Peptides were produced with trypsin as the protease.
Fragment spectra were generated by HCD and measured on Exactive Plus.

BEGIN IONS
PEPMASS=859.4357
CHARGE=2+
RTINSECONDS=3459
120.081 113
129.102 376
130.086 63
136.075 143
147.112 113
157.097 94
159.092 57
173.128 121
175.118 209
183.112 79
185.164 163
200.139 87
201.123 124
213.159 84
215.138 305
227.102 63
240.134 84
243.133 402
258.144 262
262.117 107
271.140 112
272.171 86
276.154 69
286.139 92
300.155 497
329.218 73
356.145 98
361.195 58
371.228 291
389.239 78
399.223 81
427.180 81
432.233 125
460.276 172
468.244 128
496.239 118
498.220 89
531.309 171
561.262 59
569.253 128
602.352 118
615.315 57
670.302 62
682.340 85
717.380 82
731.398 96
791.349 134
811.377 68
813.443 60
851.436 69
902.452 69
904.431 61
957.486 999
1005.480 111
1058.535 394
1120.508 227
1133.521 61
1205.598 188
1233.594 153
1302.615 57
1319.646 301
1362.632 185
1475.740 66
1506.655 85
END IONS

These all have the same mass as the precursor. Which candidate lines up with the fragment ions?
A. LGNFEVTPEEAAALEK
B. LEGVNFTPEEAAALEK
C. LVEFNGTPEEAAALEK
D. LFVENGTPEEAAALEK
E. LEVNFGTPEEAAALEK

B, sequence LEGVNFTPEEAAALEK. Count the b and y ions that match: 10 for A, 15 for B, 11 for C, 10 for D and 11 for E.

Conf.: 0.99
What each peak is:
120.081 → imm(F)
129.102 → y1-18
130.086 → y1-17
147.112 → y1
157.097 → int(GV)
215.138 → a2
227.102 → int(PE)
243.133 → b2
258.144 → y2-18
262.117 → int(NF)
271.140 → int(GVN)
276.154 → y2
286.139 → int(EGV)
300.155 → b3
356.145 → int(PEE)
371.228 → y3-18
389.239 → y3
399.223 → b4
427.180 → int(PEEA)
460.276 → y4
496.239 → b5-17
498.220 → int(PEEAA)
531.309 → y5
569.253 → int(PEEAAA)
602.352 → y6
731.398 → y7
957.486 → y9
1058.535 → y10
1205.598 → y11
1302.615 → y12-17
1319.646 → y12
1475.740 → y14